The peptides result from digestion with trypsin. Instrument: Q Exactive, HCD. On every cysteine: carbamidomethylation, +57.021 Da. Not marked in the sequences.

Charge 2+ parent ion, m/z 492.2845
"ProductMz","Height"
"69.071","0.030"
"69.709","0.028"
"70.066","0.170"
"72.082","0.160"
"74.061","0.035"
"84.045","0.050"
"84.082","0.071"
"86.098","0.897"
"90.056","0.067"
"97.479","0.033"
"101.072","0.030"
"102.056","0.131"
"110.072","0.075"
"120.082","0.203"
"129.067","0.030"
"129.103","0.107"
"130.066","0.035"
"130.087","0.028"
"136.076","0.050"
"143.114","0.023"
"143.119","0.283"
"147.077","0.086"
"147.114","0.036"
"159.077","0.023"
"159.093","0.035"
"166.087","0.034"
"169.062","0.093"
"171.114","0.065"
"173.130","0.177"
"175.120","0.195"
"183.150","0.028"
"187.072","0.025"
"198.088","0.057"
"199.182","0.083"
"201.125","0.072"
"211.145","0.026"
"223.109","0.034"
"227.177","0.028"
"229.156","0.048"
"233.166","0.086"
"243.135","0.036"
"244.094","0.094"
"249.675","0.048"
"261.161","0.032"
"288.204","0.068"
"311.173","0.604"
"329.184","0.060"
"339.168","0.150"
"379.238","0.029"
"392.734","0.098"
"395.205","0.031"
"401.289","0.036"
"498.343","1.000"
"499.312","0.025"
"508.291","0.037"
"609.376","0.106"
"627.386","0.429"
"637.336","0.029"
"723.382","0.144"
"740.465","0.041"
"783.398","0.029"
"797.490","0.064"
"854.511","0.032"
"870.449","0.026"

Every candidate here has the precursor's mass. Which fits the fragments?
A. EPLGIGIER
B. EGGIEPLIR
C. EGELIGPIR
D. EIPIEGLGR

B (EGGIEPLIR).

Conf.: 99%
Fragment ions:
* 175.120 = y_1
* 288.204 = y_2
* 401.289 = y_3
* 498.343 = y_4
* 249.675 = y_4(2+)
* 627.386 = y_5
* 740.465 = y_6
* 797.490 = y_7
* 854.511 = y_8
* 187.072 = b_2
* 244.094 = b_3
* 609.376 = y_5-H2O
* 169.062 = b_2-H2O
* 339.168 = b_4-H2O
* 102.056 = a_1
* 159.077 = a_2
* 143.119 = int. GI-CO
* 171.114 = int. GI
* 183.150 = int. PL-CO
* 199.182 = int. LI-CO
* 211.145 = int. PL
* 227.177 = int. LI
* 243.135 = int. IE
* 70.066 = Imm-P
* 84.045 = Imm-E-H2O
* 86.098 = Imm-L/I